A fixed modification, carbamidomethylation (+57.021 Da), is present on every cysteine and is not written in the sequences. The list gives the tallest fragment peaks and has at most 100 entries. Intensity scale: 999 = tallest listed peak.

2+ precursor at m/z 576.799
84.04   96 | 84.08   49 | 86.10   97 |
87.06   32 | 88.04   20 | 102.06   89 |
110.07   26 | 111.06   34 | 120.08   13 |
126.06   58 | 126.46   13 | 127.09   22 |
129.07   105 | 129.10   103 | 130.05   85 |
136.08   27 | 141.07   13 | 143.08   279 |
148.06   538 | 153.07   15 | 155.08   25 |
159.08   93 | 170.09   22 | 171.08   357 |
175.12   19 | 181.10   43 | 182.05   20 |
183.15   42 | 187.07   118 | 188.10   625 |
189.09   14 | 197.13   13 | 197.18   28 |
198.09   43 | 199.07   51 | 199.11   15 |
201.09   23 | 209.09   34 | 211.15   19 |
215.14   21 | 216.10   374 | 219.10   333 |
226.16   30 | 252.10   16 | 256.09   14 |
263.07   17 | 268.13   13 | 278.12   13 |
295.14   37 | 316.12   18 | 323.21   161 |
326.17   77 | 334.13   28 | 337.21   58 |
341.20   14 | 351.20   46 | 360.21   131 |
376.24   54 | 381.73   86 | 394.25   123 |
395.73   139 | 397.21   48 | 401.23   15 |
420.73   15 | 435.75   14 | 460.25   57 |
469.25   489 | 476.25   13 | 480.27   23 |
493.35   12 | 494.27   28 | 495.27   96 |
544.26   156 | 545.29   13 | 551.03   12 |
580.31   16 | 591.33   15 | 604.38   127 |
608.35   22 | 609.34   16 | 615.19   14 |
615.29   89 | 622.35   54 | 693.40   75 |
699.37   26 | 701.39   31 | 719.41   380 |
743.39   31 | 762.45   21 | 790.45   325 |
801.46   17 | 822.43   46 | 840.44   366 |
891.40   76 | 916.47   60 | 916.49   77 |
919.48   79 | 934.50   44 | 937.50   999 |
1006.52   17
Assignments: 148.06 is y1 +E | 219.10 is y2 +A | 334.13 is y3 +D | 544.26 is y5 +PL | 615.29 is y6 +A | 743.39 is y7 +K | 840.44 is y8 +P | 420.73 is y8^2+ | 937.50 is y9 +P | 469.25 is y9^2+ | 216.10 is b2 +NT | 609.34 is b6 | 934.50 is b9 +PLD | 130.05 is y1-H2O | 201.09 is y2-H2O | 316.12 is y3-H2O | 822.43 is y8-H2O | 919.48 is y9-H2O | 460.25 is y9-H2O^2+ | 198.09 is b2-H2O | 199.07 is b2-NH3 | 295.14 is b3-H2O | 591.33 is b6-H2O | 801.46 is b8-H2O | 401.23 is b8-H2O^2+ | 916.49 is b9-H2O | 494.27 is b10-H2O^2+ | 87.06 is a1 | 188.10 is a2 | 159.08 is internal DA-CO | 181.10 is internal TP-H2O | 183.15 is internal PL-CO | 187.07 is internal DA | 199.11 is internal TP | 211.15 is internal PL | 226.16 is internal PK | 323.21 is internal PPK | 326.17 is internal PLD | 394.25 is internal PPKA | 397.21 is internal APLD | 604.38 is internal PPKAPL | 622.35 is internal PKAPLD | 84.04 is imm. E-H2O | 84.08 is imm. K-NH3 | 86.10 is imm. L/I | 88.04 is imm. D | 102.06 is imm. E
Top hit: NTPPKAPLDAE (confidence 99%)
Formula: C50H81N13O18; Calculated monoisotopic mass: 1151.5823 Da; Matched intensity: 66%; Backbone bonds with an ion: 8 of 10; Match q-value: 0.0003; Precursor neutral mass: 1151.583 Da; Cleavage: one end was not made by the enzyme

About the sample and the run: The sample comes from Sordaria macrospora. Sample details: strain: R19027 (wild type); genotype: wild type; genome: PRJNA391581; material: mycelium; time: 7 days; medium: BMM liquid medium; method: trypsin digestion, pH 8. Proteins were proteolysed with trypsin.